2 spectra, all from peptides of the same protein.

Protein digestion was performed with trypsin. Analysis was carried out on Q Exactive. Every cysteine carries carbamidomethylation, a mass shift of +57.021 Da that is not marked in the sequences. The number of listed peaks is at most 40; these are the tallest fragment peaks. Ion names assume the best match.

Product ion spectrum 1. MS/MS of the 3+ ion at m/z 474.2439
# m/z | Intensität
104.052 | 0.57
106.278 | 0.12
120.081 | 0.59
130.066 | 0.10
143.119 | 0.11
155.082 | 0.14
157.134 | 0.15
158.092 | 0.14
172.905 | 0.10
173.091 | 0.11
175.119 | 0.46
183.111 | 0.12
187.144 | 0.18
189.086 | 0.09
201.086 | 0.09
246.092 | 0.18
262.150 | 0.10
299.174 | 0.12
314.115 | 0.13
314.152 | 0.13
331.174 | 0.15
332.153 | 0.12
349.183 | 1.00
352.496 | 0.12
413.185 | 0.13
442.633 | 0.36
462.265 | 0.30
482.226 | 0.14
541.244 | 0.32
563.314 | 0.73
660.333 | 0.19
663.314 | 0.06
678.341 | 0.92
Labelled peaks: 175.12 y1 +R; 262.15 y2 +S; 349.18 y3 +S; 462.27 y4 +I; 563.31 y5 +T; 678.34 y6 +D; 201.09 b2 +EA; 158.09 y1-NH3; 331.17 y3-H2O; 332.15 y3-NH3; 660.33 y6-H2O; 314.12 b3-H2O; 541.24 b5-H2O; 173.09 a2; 246.09 internal MN; 299.17 internal NLA; 104.05 imm(M)
Top candidate: EAMNLAIDTISSR 99%

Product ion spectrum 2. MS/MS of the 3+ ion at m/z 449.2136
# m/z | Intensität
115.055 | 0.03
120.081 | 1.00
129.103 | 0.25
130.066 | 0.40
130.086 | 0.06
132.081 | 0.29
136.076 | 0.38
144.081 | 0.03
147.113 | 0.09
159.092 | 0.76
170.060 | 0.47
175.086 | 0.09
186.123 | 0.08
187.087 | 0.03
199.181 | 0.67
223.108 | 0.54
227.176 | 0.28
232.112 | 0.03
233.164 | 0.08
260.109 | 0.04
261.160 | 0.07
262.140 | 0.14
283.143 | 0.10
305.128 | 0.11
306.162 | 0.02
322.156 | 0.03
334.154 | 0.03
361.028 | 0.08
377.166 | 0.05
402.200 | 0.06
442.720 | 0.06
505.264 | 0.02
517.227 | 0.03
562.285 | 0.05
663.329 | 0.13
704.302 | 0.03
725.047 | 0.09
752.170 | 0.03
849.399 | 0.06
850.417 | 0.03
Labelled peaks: 147.11 y1 +K; 262.14 y2 +D; 377.17 y3 +D; 505.26 y4 +K; 562.29 y5 +G; 663.33 y6 +T; 849.40 y7 +W; 129.10 y1-H2O; 130.09 y1-NH3; 322.16 a2; 186.12 internal GK; 306.16 internal FW-CO; 334.15 internal FW; 402.20 internal TGKD; 120.08 imm(F); 136.08 imm(Y); 159.09 imm(W)
Top candidate: WYFWTGKDDK 99%

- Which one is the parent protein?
  Protein translocase subunit SecD (secD, A0AA87NUB8, Treponema medium).

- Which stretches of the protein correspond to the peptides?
  WYFWTGKDDK (27-36), EAMNLAIDTISSR (178-190).

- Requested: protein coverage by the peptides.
  Of 581 residues, they cover 23 (4%).